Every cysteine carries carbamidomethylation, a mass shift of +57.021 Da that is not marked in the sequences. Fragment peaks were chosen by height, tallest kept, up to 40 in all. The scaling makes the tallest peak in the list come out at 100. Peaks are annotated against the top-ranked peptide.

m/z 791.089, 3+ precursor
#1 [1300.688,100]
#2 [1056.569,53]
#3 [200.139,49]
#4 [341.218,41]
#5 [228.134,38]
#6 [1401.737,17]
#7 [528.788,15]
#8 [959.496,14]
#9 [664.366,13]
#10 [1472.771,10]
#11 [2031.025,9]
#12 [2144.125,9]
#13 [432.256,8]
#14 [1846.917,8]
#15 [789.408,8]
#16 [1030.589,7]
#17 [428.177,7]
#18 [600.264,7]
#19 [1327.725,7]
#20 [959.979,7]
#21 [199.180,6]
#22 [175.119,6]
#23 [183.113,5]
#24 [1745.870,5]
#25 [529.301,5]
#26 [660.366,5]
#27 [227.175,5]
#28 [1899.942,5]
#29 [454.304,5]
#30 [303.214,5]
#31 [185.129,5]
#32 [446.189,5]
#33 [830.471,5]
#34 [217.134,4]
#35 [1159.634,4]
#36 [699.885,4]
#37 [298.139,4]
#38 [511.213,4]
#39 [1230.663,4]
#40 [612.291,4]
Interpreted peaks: y1 +R at 175.119 | y2 +K at 303.214 | y3 +E at 432.256 | y5 +ID at 660.366 | y6 +E at 789.408 | y9 +PGL at 1056.569 | y9++ at 528.788 | y11 +PF at 1300.688 | y12 +T at 1401.737 | y13 +A at 1472.771 | y16 +GSE at 1745.870 | y17 +T at 1846.917 | y19 +IA at 2031.025 | y20 +L at 2144.125 | b2 +NI at 228.134 | b3 +L at 341.218 | b4 +I at 454.304 | y18-H2O at 1899.942 | a2 at 200.139 | int(IA) at 185.129 | int(IL-CO) at 199.180 | int(IL) at 227.175
Candidate: NILIATGSEATPFPGLEIDEKR (almost certain, 99%)
Modifications: none
Formula: C105H171N27O35
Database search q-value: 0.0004
From protein: Dihydrolipoyl dehydrogenase (BJF96_g10033, A0A2J8D0L6)
Species: Verticillium dahliae
Residues whose order the peaks leave open: N1-I2, G7-E9, P12-F13, P14-L16, I18-D19

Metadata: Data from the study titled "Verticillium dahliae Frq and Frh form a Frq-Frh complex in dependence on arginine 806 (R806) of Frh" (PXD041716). The sample under study is from Verticillium dahliae JR2. Experimental condition: strain: JR2; material: mycelium; medium: simulated xylem medium; time: 2 days; extract: GFP pull-down eluate. The peptides come from proteins digested with trypsin. The peptides were measured on Q Exactive HF. Note that fragments of known charge are reported as if singly charged.